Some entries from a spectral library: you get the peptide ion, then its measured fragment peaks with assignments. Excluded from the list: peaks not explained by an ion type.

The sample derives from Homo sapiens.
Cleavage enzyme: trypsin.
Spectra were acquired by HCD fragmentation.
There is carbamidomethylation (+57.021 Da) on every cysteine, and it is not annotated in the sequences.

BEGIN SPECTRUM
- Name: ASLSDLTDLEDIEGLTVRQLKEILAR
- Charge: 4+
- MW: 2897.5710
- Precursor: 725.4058
| Ion m/z | Relative | ion |
| --- | --- | --- |
| 131.082 | 178 | a2 |
| 159.077 | 276 | b2 |
| 173.129 | 347 | int. SL-CO |
| 175.119 | 76 | y1 |
| 201.124 | 567 | int. SL |
| 203.067 | 115 | int. SD |
| 215.140 | 99 | int. LT |
| 217.083 | 110 | int. TD |
| 229.119 | 200 | int. DL |
| 243.135 | 59 | int. LE |
| 254.151 | 512 | b3-H2O |
| 272.161 | 79 | b3 |
| 288.156 | 76 | int. SLS |
| 298.141 | 136 | int. LSD-H2O |
| 312.156 | 88 | int. DLT-H2O |
| 316.151 | 406 | int. LSD |
| 330.167 | 201 | int. DLT |
| 341.184 | 69 | b4-H2O |
| 358.162 | 90 | int. DLE |
| 359.197 | 102 | b4 |
| 417.199 | 134 | int. SDLT |
| 445.194 | 91 | int. DLTD |
| 456.211 | 94 | b5-H2O |
| 472.326 | 80 | y4 |
| 474.223 | 77 | b5 |
| 569.296 | 68 | b6-H2O |
| 601.371 | 81 | y5 |
| 613.392 | 64 | y10++ |
| 661.715 | 57 | y17+++ |
| 663.917 | 206 | y11++ |
| 699.409 | 168 | y18+++ |
| 720.459 | 79 | y12++ |
| 729.462 | 68 | y6 |
| 737.752 | 200 | y19+++ |
| 748.970 | 709 | y13++ |
| 771.435 | 542 | y20+++ |
| 804.982 | 62 | y14-NH3++ |
| 809.130 | 216 | y21+++ |
| 813.491 | 824 | y14++ |
| 847.471 | 214 | y22+++ |
| 870.033 | 431 | y15++ |
| 876.483 | 417 | y23+++ |
| 914.184 | 59 | y24+++ |
| 927.547 | 823 | y16++ |
| 983.066 | 82 | y17-H2O++ |
| 992.069 | 999 | y17++ |
| 1048.613 | 442 | y18++ |
| 1097.619 | 65 | y19-NH3++ |
| 1106.125 | 632 | y19++ |
| 1156.649 | 590 | y20++ |
| 1213.196 | 72 | y21++ |
END SPECTRUM
Assignment confidence: 0.99

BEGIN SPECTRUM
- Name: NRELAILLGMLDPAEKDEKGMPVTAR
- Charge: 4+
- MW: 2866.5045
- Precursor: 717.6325
| Ion m/z | Relative | ion |
| --- | --- | --- |
| 102.055 | 104 | imm E |
| 104.053 | 250 | imm M |
| 143.118 | 130 | int. LG-CO |
| 171.112 | 103 | int. LG |
| 173.128 | 456 | int. VT-CO |
| 175.118 | 194 | y1 |
| 201.123 | 286 | int. VT |
| 229.118 | 47 | int. LD |
| 272.163 | 121 | y5++ |
| 405.745 | 103 | b7++ |
| 430.240 | 44 | y8++ |
| 490.797 | 57 | b9++ |
| 543.327 | 182 | y5 |
| 584.313 | 268 | b5 |
| 697.399 | 712 | b6 |
| 731.386 | 232 | y7 |
| 764.892 | 999 | y14++ |
| 810.485 | 698 | b7 |
| 822.406 | 323 | y15++ |
| 878.949 | 210 | y16++ |
| 923.566 | 60 | b8 |
| 944.472 | 65 | y17++ |
| 972.975 | 557 | y18++ |
| 980.588 | 227 | b9 |
| 988.515 | 48 | y9 |
| 1029.508 | 145 | y19++ |
END SPECTRUM
Assignment confidence: 0.99

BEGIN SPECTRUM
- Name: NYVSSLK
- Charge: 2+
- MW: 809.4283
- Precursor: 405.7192
| Ion m/z | Relative | ion |
| --- | --- | --- |
| 129.102 | 402 | y1-H2O |
| 130.086 | 226 | y1-NH3 |
| 136.075 | 999 | imm Y |
| 147.112 | 349 | y1 |
| 250.117 | 959 | a2 |
| 260.195 | 118 | y2 |
| 278.113 | 60 | b2 |
| 347.224 | 84 | y3 |
| 387.222 | 61 | int. VSSL |
| 434.259 | 772 | y4 |
| 533.325 | 623 | y5 |
END SPECTRUM
Assignment confidence: 0.98